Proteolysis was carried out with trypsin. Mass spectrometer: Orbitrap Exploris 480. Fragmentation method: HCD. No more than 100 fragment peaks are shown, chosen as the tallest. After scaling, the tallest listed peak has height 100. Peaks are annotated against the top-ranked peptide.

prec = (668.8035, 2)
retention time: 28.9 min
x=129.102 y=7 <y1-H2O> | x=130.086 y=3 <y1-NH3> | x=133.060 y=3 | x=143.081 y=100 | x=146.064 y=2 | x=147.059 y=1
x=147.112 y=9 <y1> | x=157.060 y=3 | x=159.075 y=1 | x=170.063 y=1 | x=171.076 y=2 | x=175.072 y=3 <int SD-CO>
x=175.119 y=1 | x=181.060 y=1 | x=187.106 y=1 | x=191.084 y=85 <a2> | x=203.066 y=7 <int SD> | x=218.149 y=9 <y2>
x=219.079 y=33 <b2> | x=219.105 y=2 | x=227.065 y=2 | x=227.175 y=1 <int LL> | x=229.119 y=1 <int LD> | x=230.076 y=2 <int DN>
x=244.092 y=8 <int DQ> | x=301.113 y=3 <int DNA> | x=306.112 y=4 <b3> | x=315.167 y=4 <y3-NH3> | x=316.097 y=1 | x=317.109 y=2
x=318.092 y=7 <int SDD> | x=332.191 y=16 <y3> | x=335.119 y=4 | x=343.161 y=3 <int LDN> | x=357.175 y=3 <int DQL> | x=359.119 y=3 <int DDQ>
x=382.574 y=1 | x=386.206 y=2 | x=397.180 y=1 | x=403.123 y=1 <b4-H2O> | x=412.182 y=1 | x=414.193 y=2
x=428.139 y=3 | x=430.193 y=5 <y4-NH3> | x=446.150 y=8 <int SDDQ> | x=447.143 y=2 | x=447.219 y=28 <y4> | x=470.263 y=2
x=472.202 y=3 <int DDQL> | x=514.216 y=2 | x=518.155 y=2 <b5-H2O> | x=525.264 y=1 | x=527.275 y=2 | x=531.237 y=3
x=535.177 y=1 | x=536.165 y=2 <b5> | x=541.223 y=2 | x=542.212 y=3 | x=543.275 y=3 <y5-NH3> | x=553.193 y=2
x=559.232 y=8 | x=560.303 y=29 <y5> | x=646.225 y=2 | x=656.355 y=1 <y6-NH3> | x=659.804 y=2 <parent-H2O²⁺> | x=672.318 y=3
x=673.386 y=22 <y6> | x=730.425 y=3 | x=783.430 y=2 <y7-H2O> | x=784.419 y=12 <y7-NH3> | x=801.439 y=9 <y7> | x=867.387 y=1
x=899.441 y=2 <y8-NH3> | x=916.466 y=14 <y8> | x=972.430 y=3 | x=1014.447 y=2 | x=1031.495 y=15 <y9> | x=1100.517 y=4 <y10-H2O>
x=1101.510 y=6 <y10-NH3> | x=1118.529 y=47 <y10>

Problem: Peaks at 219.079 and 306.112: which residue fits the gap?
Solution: The peaks are 87.033 apart, matching serine (S) with residue mass 87.032.

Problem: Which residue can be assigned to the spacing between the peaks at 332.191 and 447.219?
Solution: The gap is 115.028, which matches aspartate (D), residue mass 115.027.

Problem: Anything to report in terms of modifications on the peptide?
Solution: None to report.

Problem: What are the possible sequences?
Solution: SMSDDQLLDNAK
Match probability: 0.99

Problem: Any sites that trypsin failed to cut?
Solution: Missed sites: 0.

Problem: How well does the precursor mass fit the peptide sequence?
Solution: The error is -3.9 ppm relative to the theoretical m/z of 668.8061.